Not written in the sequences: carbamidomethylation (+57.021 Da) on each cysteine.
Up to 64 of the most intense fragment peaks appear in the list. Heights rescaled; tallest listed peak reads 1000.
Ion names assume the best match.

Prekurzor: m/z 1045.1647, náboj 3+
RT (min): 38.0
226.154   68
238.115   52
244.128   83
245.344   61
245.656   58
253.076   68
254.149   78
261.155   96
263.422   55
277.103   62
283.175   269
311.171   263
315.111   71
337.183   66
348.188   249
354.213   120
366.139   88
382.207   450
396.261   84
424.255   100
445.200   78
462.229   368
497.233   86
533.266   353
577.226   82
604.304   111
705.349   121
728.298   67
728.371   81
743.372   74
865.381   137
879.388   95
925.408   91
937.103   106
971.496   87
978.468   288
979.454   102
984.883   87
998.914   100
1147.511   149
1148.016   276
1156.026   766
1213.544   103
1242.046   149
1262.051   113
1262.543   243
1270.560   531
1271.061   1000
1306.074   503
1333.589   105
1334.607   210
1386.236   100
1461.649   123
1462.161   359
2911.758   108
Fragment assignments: 261.16 y2 +NK, 348.19 y3 +S, 462.23 y4 +N, 533.27 y5 +A, 604.30 y6 +A, 705.35 y7 +T, 865.38 y8 +C, 978.47 y9 +I, 879.39 y15++, 1156.03 y20++, 1213.54 y21++ +D, 1242.05 y22++ +G, 1270.56 y23++ +G, 1306.07 y24++ +A, 424.26 b5, 244.13 y2-NH3, 445.20 y4-NH3, 1147.51 y20-NH3++, 1262.05 y23-NH3++, 396.26 a5, 254.15 int. GPV, 311.17 int. VGGP, 382.21 int. PVAGG, 497.23 int. PVAGGD, 1148.02 y20-NH3++ 13C, 1262.54 y23-NH3++ 13C, 1271.06 y23++ 13C
What it could be:
* LVGGPVAGGDPNQTIRGQYCDICTAANSNK (prob. 99%)
Mods: only the fixed ones; Chemical formula: C129H209N41O46S2; Calculated monoisotopic mass: 3132.4717 Da; Bonds covered: 15 of 29; Source protein: Laminin subunit alpha-5 (LAMA5, O15230); Location: 84-113; Organism: Homo sapiens

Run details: Source organism: Homo sapiens. Conditions of this sample: strain: MDA-MB-231; material: conditioned medium (secretome); method: SILAC, Q Exactive. Proteins were cut into peptides with trypsin. Fragmented by HCD.